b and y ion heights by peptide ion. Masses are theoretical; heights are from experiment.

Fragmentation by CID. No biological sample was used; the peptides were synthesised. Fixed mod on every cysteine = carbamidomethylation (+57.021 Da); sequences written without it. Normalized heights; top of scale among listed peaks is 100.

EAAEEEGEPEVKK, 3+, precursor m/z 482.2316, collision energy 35
[201.087,9][b2+] [275.208,1][y2+] [300.689,15][y5++] [365.211,2][y6++]
[393.721,18][y7++] [401.167,1][b4+] [458.243,35][y8++] [522.764,100][y9++]
[587.285,45][y10++] [600.372,4][y5+] [622.804,32][y11++] [649.791,1][b12++]
[658.322,1][y12++]

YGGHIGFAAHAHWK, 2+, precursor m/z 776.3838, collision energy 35
[333.192,14][y2+] [415.172,20][b4+] [437.714,2][b9++] [470.251,12][y3+]
[484.248,3][y8++] [506.243,2][b10++] [512.759,11][y9++] [528.257,50][b5+]
[541.288,15][y4+] [569.301,2][y10++] [585.278,12][b6+] [610.291,21][b12++]
[637.831,18][y11++] [666.341,20][y12++] [678.347,15][y5+] [694.852,12][y13++]
[703.331,64][b13++] [732.346,21][b7+] [749.384,18][y6+] [803.383,14][b8+]
[820.421,21][y7+] [874.421,17][b9+] [967.490,17][y8+] [1011.480,18][b10+]
[1024.511,100][y9+] [1082.517,20][b11+] [1137.595,29][y10+] [1219.576,30][b12+]
[1405.655,3][b13+]

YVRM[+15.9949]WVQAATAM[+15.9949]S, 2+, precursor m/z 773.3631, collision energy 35
[324.122,21][y3+] [419.240,5][b3+] [425.170,2][y4+] [426.215,1][b6++]
[496.207,25][y5+] [525.763,2][b8++] [561.282,5][b9++] [566.276,7][b4+]
[567.244,36][y6+] [611.805,18][b10++] [642.297,19][y11++] [647.324,4][b11++]
[695.303,67][y7+] [720.842,32][b12++] [752.355,36][b5+] [794.371,11][y8+]
[851.423,100][b6+] [979.482,80][b7+] [980.451,32][y9+] [1050.519,72][b8+]
[1127.486,6][y10+] [1222.604,54][b10+] [1283.587,6][y11+]